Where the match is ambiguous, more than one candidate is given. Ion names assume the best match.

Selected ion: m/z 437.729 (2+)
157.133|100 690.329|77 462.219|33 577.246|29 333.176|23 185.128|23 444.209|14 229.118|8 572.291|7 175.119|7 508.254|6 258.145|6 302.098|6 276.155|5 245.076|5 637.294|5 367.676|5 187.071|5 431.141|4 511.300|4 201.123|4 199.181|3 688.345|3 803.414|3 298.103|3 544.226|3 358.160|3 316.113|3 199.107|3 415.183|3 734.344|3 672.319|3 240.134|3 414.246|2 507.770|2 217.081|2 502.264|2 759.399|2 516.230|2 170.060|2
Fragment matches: 157.133: a2, 185.128: b2, 187.071: internal EG, 201.123: internal LD-CO, 217.081: internal DE-CO, 229.118: internal LD, 245.076: internal DE, 258.145: y2-H2O, 276.155: y2, 298.103: internal EGE-H2O, 302.098: internal DEG, 316.113: internal EGE, 333.176: y3, 358.160: internal LDE, 415.183: internal LDEG, 431.141: internal DEGE, 444.209: y4-H2O, 462.219: y4, 577.246: y5, 672.319: y6-H2O, 690.329: y6, 803.414: y7
Candidates, best first:
1. AILDEGEK 0.99
PTMs: none
Monoisotopic mass: 873.4444 Da
Backbone bonds with an ion: 6 of 7
Taxon: Ruegeria pomeroyi

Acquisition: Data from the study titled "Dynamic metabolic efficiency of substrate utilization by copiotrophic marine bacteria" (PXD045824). The study covers Alteromonas macleodii and Ruegeria pomeroyi DSS-3. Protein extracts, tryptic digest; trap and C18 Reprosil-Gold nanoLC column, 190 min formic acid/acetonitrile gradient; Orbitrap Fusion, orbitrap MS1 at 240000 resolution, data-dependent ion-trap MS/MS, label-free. Recorded for this sample: strain: DSS-3; material: cells; medium: acetate. Enzyme: trypsin. The experiment used Orbitrap Fusion as its mass spectrometer.